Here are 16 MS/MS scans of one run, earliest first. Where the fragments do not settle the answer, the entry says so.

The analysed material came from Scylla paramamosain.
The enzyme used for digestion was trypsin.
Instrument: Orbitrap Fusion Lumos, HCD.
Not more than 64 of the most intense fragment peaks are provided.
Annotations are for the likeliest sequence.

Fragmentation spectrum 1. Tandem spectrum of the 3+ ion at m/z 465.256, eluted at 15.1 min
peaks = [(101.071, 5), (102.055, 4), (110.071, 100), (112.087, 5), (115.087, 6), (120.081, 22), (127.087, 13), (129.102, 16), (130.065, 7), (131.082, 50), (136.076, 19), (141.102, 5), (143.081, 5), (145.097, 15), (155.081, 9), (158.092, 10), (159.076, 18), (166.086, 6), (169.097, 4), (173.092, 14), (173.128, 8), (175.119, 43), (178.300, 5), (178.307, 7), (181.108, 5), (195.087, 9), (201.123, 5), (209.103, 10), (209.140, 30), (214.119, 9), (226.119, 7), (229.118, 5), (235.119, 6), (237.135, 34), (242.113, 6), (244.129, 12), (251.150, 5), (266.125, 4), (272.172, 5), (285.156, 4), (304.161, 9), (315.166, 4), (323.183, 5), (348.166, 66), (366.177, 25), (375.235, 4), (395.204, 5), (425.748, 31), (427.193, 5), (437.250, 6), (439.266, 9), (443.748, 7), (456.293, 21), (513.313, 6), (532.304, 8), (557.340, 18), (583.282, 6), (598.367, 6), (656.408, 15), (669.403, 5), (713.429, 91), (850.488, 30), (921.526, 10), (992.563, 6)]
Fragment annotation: {"175.119": "y1", "456.293": "y4", "557.340": "y5", "656.408": "y6", "713.429": "y7", "850.488": "y8", "425.748": "y8++", "921.526": "y9", "992.563": "y10", "532.304": "y11++", "159.076": "b2", "158.092": "y1-NH3", "439.266": "y4-NH3", "242.113": "b3-H2O", "131.082": "a2", "115.087": "internal AA-CO", "143.081": "internal AA", "145.097": "internal AT-CO", "155.081": "internal AT-H2O", "173.092": "internal AT", "173.128": "internal VT-CO", "181.108": "internal AH-CO", "195.087": "internal HG", "201.123": "internal VT", "209.103": "internal AH", "214.119": "internal AAA", "226.119": "internal ATA-H2O", "244.129": "internal ATA", "266.125": "internal AHG", "285.156": "internal AAAA", "315.166": "internal ATAA", "395.204": "internal HGVT", "110.071": "H immonium", "112.087": "R-NH3 immonium"}
Possible peptides:
1) SATAAAAHGVTPLAR | 99%
Explained intensity: 63%

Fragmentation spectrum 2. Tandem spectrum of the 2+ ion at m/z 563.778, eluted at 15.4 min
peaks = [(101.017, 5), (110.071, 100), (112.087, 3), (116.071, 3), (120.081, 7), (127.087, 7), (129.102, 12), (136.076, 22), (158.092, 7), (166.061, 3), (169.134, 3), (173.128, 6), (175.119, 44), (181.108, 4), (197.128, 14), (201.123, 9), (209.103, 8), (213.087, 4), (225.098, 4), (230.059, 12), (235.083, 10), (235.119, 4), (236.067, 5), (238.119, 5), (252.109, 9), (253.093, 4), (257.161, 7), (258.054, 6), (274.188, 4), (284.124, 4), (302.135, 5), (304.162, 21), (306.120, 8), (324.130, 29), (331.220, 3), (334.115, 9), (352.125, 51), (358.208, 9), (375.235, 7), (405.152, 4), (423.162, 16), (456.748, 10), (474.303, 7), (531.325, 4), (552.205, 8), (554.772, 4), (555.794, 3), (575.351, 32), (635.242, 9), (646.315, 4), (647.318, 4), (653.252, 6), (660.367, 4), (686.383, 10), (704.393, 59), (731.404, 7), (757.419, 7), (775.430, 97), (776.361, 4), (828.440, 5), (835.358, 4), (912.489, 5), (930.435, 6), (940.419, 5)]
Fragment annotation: {"175.119": "y1", "274.188": "y2", "375.235": "y3", "474.303": "y4", "575.351": "y5", "704.393": "y6", "775.430": "y7", "912.489": "y8", "456.748": "y8++", "352.125": "b3", "423.162": "b4", "552.205": "b5", "653.252": "b6", "158.092": "y1-NH3", "257.161": "y2-NH3", "358.208": "y3-NH3", "686.383": "y6-H2O", "757.419": "y7-H2O", "334.115": "b3-H2O", "405.152": "b4-H2O", "635.242": "b6-H2O", "835.358": "b8-H2O", "324.130": "a3", "554.772": "p-H2O++", "173.128": "internal TV-CO", "181.108": "internal HA-CO", "201.123": "internal TV", "209.103": "internal HA", "225.098": "internal DH-CO", "253.093": "internal DH", "284.124": "internal AET-H2O", "302.135": "internal AET", "110.071": "H immonium", "112.087": "R-NH3 immonium"}
Possible peptides:
1) [Formyl]-ADHAETVTVR | 90%
Explained intensity: 74%

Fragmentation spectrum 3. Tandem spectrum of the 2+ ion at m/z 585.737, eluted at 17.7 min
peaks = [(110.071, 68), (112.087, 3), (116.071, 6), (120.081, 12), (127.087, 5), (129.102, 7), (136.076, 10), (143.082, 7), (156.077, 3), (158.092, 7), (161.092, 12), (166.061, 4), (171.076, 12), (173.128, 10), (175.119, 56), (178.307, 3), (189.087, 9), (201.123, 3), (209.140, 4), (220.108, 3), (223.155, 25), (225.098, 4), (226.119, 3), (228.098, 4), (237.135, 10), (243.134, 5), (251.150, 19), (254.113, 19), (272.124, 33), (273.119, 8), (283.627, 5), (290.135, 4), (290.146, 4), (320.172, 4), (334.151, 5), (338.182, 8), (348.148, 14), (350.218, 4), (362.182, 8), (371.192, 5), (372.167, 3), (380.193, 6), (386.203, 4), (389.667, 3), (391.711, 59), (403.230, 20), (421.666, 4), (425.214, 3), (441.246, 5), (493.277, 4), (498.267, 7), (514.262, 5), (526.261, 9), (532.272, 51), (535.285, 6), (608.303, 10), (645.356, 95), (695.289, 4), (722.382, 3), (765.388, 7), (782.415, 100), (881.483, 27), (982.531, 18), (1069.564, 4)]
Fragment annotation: {"225.098": "b2", "372.167": "b3", "283.627": "b5++", "695.289": "b6", "348.148": "b6++", "421.666": "b7++", "110.071": "H immonium", "120.081": "F immonium", "136.076": "Y immonium"}
Possible peptides:
1) HSFHGEM[Oxidation]FY | 35%
2) other | 65%

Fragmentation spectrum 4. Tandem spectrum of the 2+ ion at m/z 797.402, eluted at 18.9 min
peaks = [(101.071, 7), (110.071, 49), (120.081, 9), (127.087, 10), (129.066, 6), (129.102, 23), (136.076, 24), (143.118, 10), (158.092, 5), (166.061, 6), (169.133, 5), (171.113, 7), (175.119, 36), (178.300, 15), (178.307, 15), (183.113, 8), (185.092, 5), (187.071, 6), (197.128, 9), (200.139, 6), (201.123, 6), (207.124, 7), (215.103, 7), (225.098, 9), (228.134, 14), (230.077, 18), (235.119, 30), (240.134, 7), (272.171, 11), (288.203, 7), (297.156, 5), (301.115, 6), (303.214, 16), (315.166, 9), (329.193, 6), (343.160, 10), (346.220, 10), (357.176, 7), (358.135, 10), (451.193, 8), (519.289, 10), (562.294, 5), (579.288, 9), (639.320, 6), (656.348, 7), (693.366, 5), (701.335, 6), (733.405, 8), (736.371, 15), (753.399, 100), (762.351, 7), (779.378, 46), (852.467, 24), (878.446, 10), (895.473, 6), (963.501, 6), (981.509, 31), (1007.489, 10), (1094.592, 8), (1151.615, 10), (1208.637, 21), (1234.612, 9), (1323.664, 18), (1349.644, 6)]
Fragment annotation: no assignments
Possible peptides: no peptide assigned

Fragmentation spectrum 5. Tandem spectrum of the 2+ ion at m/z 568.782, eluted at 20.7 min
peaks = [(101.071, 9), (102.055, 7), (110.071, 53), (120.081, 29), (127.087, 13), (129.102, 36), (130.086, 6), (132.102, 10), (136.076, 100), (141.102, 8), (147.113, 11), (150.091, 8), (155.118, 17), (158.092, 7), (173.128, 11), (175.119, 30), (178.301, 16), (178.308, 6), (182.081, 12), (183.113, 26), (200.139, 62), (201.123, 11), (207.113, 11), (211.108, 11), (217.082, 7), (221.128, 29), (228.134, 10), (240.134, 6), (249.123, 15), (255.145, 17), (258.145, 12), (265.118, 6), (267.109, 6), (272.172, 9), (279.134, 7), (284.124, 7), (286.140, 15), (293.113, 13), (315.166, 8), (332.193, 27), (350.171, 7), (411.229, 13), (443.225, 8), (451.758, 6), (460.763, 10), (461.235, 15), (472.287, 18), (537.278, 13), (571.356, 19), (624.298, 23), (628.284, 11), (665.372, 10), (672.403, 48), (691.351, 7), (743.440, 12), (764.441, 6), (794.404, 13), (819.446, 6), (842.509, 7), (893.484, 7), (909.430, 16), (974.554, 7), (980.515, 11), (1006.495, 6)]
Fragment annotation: {"147.113": "y1", "332.193": "y3", "461.235": "y4", "624.298": "y5", "794.404": "y7", "909.430": "y8", "228.134": "b2", "129.102": "y1-H2O", "130.086": "y1-NH3", "258.145": "y2-NH3", "443.225": "y4-H2O", "211.108": "b2-NH3", "200.139": "a2", "315.166": "a3", "286.140": "internal LDG", "101.071": "Q immonium", "102.055": "E immonium", "136.076": "Y immonium"}
Possible peptides:
1) NLDGIYEGQK | 99%
Explained intensity: 39%

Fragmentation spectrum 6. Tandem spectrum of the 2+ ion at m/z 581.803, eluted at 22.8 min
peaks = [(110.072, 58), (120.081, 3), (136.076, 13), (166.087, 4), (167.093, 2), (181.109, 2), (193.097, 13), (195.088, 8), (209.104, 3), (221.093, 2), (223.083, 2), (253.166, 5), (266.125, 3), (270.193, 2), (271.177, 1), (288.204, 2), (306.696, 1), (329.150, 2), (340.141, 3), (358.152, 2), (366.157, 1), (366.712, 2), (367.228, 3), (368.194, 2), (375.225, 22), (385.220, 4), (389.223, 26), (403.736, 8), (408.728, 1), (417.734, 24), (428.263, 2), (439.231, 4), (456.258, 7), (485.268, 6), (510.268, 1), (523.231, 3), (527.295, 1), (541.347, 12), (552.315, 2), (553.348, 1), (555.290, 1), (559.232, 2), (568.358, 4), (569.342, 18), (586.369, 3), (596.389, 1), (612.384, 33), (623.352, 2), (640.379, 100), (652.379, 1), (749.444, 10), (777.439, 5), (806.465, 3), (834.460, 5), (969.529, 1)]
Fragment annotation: {"166.087": "y1", "329.150": "y2", "523.231": "y4", "270.193": "b2", "385.220": "b3", "456.258": "b4", "569.342": "b5", "640.379": "b6", "777.439": "b7", "389.223": "b7++", "834.460": "b8", "417.734": "b8++", "253.166": "b2-NH3", "368.194": "b3-NH3", "439.231": "b4-NH3", "552.315": "b5-NH3", "623.352": "b6-NH3", "408.728": "b8-H2O++", "428.263": "a4", "541.347": "a5", "612.384": "a6", "749.444": "a7", "806.465": "a8", "167.093": "internal HG-CO", "181.109": "internal AH-CO", "193.097": "internal GY-CO", "195.088": "internal HG", "209.104": "internal AH", "221.093": "internal GY", "266.125": "internal AHG", "358.152": "internal HGY", "110.072": "H immonium", "120.081": "F immonium", "136.076": "Y immonium"}
Possible peptides:
1) IRDAIAHGYF | 99%
Explained intensity: 85%

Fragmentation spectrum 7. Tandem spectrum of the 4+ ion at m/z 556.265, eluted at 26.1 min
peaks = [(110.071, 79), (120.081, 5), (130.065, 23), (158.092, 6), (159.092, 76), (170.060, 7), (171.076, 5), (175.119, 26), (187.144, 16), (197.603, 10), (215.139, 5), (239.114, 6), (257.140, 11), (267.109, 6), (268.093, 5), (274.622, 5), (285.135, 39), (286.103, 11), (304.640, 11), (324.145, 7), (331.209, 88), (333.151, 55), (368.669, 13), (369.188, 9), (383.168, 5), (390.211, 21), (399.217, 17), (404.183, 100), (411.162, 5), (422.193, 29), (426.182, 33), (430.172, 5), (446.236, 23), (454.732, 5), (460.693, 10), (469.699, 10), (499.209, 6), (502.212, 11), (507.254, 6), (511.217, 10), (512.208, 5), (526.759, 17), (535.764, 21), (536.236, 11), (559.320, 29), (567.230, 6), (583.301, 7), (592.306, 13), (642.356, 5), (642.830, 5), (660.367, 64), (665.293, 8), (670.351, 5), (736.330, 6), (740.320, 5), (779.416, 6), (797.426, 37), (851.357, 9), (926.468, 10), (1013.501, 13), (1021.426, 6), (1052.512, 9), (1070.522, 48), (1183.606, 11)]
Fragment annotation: {"175.119": "y1", "331.209": "y3", "446.236": "y4", "559.320": "y5", "660.367": "y6", "797.426": "y7", "399.217": "y7++", "926.468": "y8", "1013.501": "y9", "507.254": "y9++", "1070.522": "y10", "535.764": "y10++", "1183.606": "y11", "592.306": "y11++", "642.830": "y12++", "285.135": "b2", "422.193": "b3", "304.640": "b4++", "665.293": "b5", "333.151": "b5++", "736.330": "b6", "368.669": "b6++", "851.357": "b7", "426.182": "b7++", "469.699": "b8++", "158.092": "y1-NH3", "642.356": "y6-H2O", "779.416": "y7-H2O", "390.211": "y7-H2O++", "454.732": "y8-H2O++", "1052.512": "y10-H2O", "526.759": "y10-H2O++", "583.301": "y11-H2O++", "404.183": "b3-H2O", "324.145": "b5-H2O++", "460.693": "b8-H2O++", "1021.426": "b9-H2O", "511.217": "b9-H2O++", "257.140": "a2", "187.144": "internal TL-CO", "215.139": "internal TL", "239.114": "internal HT", "267.109": "internal EH", "411.162": "internal GSEH", "430.172": "internal WGAD", "110.071": "H immonium", "120.081": "F immonium", "159.092": "W immonium"}
Possible peptides:
1) HFHWGADSTLGSEHTIDGVR | 99%
Explained intensity: 89%

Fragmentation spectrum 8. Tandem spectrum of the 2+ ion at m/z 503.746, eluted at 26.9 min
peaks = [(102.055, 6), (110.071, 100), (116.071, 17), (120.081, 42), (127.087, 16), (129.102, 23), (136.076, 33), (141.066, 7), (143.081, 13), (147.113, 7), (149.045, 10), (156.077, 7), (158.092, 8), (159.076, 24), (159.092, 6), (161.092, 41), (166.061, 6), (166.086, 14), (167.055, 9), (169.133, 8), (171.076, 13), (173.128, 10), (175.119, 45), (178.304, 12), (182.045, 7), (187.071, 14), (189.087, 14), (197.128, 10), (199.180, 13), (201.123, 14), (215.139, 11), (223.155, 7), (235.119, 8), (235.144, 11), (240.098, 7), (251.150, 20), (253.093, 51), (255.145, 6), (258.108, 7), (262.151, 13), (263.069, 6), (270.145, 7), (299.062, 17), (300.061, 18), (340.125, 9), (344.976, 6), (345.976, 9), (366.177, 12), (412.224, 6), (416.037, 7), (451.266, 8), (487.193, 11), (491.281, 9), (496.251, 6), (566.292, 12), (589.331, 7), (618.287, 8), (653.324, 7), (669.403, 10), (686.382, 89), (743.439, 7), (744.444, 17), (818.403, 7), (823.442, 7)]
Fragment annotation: {"166.086": "y1", "618.287": "y5", "818.403": "y7", "189.087": "b2", "487.193": "y4-H2O", "171.076": "b2-H2O", "258.108": "b3-H2O", "161.092": "a2", "340.125": "internal HDS", "366.177": "internal IHD", "451.266": "internal SLIH", "110.071": "H immonium", "120.081": "F immonium"}
Possible peptides:
1) TSSLIHDSF | 40%
2) other | 60%

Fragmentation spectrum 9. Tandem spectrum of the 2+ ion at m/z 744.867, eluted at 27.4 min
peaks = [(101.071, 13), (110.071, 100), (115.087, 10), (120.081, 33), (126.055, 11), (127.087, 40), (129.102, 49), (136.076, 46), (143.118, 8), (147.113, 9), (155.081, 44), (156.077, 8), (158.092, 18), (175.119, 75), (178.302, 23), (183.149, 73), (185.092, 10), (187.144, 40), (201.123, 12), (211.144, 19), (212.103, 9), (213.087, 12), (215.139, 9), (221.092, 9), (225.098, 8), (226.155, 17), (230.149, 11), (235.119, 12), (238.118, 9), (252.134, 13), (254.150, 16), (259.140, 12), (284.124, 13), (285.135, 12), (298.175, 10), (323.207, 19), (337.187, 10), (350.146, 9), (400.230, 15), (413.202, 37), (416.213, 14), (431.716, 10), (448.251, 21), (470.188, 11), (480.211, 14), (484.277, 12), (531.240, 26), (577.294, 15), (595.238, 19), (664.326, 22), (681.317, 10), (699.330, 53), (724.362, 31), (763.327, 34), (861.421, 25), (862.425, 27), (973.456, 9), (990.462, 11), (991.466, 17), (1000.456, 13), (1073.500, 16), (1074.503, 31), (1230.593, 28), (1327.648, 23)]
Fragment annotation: {"147.113": "y1", "480.211": "y4", "595.238": "y5", "763.327": "y7", "215.139": "b2", "129.102": "y1-H2O", "230.149": "y2-CH4SO", "416.213": "y4-CH4SO", "531.240": "y5-CH4SO", "699.330": "y7-CH4SO", "1000.456": "y10-CH4SO", "187.144": "a2"}
Possible peptides:
1) TIPISDVPAN[Deamidated]GEM[Oxidation]K | 60%
2) other | 40%

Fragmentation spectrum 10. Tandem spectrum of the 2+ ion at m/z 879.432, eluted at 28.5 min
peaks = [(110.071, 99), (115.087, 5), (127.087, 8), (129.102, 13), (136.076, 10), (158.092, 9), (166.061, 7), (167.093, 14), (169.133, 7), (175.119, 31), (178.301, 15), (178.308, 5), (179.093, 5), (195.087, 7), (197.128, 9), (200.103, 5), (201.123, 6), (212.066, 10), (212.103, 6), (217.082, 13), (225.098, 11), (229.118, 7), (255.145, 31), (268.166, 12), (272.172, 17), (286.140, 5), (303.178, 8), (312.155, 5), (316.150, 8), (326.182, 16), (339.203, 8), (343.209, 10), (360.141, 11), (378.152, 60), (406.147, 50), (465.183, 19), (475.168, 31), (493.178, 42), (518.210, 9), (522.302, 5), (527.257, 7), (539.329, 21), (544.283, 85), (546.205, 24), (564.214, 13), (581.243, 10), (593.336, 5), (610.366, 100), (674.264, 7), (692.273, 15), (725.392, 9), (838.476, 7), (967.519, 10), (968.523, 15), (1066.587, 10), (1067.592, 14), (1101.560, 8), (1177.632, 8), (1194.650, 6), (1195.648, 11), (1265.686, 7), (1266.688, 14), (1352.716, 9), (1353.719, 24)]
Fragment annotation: {"175.119": "y1", "272.172": "y2", "343.209": "y3", "539.329": "y5", "610.366": "y6", "725.392": "y7", "838.476": "y8", "967.519": "y9", "1066.587": "y10", "1194.650": "y11", "1265.686": "y12", "1352.716": "y13", "212.066": "b2", "406.147": "b4", "493.178": "b5", "564.214": "b6", "692.273": "b7", "158.092": "y1-NH3", "255.145": "y2-NH3", "326.182": "y3-NH3", "522.302": "y5-NH3", "593.336": "y6-NH3", "475.168": "b5-H2O", "546.205": "b6-H2O", "674.264": "b7-H2O", "378.152": "a4", "465.183": "a5", "167.093": "internal GH-CO", "169.133": "internal PV-CO", "195.087": "internal GH", "197.128": "internal PV", "200.103": "internal AQ", "201.123": "internal VE-CO", "225.098": "internal HS", "229.118": "internal VE", "268.166": "internal APV", "339.203": "internal APVA", "110.071": "H immonium"}
Possible peptides:
1) N[Ammonia-loss]NGHSAQVEIDAPVAPR | 35%
2) NN[Ammonia-loss]GHSAQVEIDAPVAPR | 35%
3) other | 30%

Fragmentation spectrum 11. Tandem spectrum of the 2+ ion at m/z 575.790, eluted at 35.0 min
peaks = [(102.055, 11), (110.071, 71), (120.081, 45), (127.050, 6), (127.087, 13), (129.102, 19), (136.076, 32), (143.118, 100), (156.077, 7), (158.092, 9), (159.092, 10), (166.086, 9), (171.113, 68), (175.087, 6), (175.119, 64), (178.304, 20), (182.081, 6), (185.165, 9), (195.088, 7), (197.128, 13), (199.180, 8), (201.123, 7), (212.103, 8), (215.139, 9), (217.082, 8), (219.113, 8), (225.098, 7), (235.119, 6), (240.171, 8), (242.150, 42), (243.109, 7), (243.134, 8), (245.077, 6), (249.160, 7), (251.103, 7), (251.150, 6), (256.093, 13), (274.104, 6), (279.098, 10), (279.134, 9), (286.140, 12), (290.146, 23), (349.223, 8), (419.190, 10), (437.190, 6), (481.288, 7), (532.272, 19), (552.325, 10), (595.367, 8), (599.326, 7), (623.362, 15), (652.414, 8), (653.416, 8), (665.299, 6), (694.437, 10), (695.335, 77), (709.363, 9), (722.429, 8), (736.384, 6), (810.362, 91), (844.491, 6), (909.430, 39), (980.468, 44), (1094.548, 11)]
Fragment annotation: {"175.119": "y1", "290.146": "y2", "419.190": "y3", "532.272": "y4", "695.335": "y5", "810.362": "y6", "909.430": "y7", "980.468": "y8", "171.113": "b2", "242.150": "b3", "158.092": "y1-NH3", "143.118": "a2", "215.139": "internal LE-CO", "217.082": "internal ED-CO", "243.134": "internal LE", "245.077": "internal ED", "251.103": "internal DY-CO", "279.098": "internal DY", "286.140": "internal AVD", "102.055": "E immonium", "136.076": "Y immonium"}
Possible peptides:
1) GLAVDYLEDR | 99%
Explained intensity: 59%

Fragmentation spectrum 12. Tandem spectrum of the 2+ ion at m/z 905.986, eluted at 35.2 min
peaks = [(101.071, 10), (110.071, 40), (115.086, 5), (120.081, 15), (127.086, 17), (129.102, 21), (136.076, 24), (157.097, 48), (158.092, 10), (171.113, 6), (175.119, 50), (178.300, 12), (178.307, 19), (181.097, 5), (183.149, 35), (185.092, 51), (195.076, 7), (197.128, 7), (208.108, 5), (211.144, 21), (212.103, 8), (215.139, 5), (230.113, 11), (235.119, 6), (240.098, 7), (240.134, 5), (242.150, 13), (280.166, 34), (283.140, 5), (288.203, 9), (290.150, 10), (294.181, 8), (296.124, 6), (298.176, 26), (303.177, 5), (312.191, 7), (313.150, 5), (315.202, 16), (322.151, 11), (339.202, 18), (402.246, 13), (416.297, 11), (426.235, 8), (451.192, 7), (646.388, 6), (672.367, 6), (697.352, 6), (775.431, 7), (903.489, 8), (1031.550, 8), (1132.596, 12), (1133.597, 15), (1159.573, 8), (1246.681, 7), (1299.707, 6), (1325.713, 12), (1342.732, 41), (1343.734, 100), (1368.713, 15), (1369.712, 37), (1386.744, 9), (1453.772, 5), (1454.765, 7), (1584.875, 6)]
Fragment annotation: no assignments
Possible peptides: no confident match

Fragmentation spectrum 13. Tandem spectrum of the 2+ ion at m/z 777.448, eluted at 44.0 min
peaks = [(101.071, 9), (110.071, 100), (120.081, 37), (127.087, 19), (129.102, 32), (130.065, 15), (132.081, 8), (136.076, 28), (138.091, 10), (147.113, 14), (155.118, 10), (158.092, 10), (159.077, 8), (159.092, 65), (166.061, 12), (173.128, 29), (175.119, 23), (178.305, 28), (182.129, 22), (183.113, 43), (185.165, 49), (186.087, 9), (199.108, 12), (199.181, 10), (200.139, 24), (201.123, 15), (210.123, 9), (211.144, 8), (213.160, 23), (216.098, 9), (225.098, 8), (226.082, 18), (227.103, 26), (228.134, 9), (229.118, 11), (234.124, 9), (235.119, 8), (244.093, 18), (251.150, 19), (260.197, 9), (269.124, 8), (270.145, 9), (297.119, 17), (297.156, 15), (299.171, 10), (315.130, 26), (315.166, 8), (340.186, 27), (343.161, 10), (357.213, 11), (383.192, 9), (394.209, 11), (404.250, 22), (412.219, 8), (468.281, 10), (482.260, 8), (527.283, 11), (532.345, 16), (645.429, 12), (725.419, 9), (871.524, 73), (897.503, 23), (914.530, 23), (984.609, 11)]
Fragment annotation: no assignments
Possible peptides: no reliable match

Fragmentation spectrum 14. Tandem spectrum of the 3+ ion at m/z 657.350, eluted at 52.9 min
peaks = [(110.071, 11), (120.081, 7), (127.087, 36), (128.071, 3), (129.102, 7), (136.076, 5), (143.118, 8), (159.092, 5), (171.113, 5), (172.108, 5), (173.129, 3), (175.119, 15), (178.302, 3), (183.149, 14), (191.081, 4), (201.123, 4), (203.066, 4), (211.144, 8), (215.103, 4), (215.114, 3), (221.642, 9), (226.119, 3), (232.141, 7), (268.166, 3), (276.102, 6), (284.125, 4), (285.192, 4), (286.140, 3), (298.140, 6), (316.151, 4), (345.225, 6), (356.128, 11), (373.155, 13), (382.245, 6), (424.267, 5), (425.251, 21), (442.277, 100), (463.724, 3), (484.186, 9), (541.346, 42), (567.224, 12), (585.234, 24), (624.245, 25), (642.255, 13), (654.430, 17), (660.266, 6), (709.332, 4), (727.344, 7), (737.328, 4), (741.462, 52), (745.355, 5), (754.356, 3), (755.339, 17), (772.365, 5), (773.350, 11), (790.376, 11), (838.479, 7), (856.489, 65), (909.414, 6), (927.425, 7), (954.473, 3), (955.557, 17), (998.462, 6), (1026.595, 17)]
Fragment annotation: no assignments
Possible peptides: unidentified

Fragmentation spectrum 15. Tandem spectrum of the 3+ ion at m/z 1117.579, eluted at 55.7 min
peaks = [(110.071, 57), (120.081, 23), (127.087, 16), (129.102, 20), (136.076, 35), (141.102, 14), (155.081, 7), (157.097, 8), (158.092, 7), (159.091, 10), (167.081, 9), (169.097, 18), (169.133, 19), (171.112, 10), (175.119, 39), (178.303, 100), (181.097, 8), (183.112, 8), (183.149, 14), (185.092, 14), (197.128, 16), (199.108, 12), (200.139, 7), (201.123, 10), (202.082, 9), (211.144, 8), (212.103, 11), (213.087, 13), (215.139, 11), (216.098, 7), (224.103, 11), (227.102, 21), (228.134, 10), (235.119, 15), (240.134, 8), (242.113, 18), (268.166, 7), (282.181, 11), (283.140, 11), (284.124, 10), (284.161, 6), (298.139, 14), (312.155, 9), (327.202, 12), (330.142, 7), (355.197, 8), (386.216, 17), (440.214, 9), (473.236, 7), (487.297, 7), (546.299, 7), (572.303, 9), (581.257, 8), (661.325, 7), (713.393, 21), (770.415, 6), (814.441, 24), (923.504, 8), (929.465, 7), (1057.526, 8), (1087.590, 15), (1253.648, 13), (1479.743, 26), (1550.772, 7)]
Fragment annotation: {"175.119": "y1", "487.297": "y5", "713.393": "y7", "814.441": "y8", "929.465": "y9", "1057.526": "y10", "1253.648": "y12", "1479.743": "y14", "1550.772": "y15", "572.303": "b6", "158.092": "y1-NH3", "169.097": "b2-H2O", "240.134": "internal APA", "268.166": "internal PVA", "282.181": "internal PAL", "284.124": "internal APD", "298.139": "internal APE", "440.214": "internal PVQD", "581.257": "internal PDAPEA"}
Possible peptides:
1) VSGTNLPVAPDAPEAPALVAPEPVQDTPEVAAAR at M+1 | 90%
Explained intensity: 27%

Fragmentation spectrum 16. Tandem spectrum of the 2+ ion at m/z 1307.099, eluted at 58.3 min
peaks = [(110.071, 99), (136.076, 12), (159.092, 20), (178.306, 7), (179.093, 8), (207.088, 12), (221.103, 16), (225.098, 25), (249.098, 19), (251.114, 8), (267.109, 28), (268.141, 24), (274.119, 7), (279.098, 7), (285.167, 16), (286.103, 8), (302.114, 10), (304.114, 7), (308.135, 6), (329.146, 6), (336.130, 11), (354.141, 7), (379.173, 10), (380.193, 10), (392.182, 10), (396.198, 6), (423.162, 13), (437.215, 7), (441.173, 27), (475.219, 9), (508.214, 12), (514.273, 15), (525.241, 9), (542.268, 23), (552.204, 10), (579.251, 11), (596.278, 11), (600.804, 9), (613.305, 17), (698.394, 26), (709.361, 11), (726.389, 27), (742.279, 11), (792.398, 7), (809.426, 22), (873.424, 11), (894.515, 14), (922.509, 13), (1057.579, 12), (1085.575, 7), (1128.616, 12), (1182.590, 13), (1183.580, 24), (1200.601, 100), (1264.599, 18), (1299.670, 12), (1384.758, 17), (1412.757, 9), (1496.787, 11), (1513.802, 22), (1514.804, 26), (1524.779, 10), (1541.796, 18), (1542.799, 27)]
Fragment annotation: {"285.167": "b2", "542.268": "b4", "613.305": "b5", "726.389": "b6", "873.424": "b7", "1264.599": "b10", "268.141": "b2-NH3", "396.198": "b3-NH3", "525.241": "b4-NH3", "596.278": "b5-NH3", "709.361": "b6-NH3", "809.426": "b7-CH4SO", "922.509": "b8-CH4SO", "1085.575": "b9-CH4SO", "1200.601": "b10-CH4SO", "1299.670": "b11-CH4SO", "1412.757": "b12-CH4SO", "1541.796": "b13-CH4SO", "514.273": "a4", "698.394": "a6", "286.103": "internal STD-H2O", "304.114": "internal STD", "329.146": "internal QEA", "336.130": "internal EHS-H2O", "354.141": "internal EHS", "380.193": "internal LEH", "392.182": "internal LYD", "441.173": "internal HSTD", "110.071": "H immonium", "136.076": "Y immonium", "159.092": "W immonium", "1542.799": "b13-CH4SO iso1"}
Possible peptides:
1) QRQEALM[Oxidation]LYDVLEHSTDWDTF | 90%
Explained intensity: 61%